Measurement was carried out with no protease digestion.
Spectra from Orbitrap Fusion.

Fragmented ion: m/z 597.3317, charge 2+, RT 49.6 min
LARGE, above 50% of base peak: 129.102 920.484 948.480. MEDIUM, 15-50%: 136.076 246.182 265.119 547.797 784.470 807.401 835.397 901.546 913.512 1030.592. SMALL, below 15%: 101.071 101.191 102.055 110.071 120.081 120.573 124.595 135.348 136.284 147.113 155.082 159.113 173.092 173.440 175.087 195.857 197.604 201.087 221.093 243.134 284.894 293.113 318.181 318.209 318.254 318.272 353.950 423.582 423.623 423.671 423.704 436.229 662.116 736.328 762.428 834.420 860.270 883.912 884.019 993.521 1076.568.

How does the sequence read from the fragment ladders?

Precursor m/z 597.3317, charge 2+, neutral mass 1192.649 Da.

y ladder, read from the C-terminal end, beginning with water plus a proton (19.018):
y2 246.182: +227.164 = maybe K + V; order not shown
y ion 901.546: +655.364 = a gap (residues unknown)
y ion 1030.592: +129.046 = E
MH+ minus the last y ion: 163.06 = Y

Beginning at a proton (1.007), read the b ions from the N-terminus:
b2 293.113: +292.106 = maybe E + Y; order not shown
b ion 736.328: +443.215 = a gap (residues unknown)
b ion 835.397: +99.069 = V
b ion 948.480: +113.083 = L/I
b ion 1076.568: +128.088 = K
Spacing between the final b ion and MH+ minus water: 99.08 = V

Reading, N- to C-terminus: YE<gap 443.215>VLKV (unresolved stretches are given as masses). L stands for leucine or isoleucine, which have the same mass.

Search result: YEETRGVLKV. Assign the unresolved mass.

443.215: ETRG, 443.213 by calculation
The peptide's calculated mass is 1192.645 Da.

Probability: 0.98
Labelled peaks: {"102.06": "immonium E", "136.08": "immonium Y", "246.18": "y2", "265.12": "a2", "293.11": "b2", "736.33": "b6", "807.40": "a7", "835.40": "b7", "901.55": "y8", "920.48": "a8", "948.48": "b8", "1030.59": "y9", "1076.57": "b9"}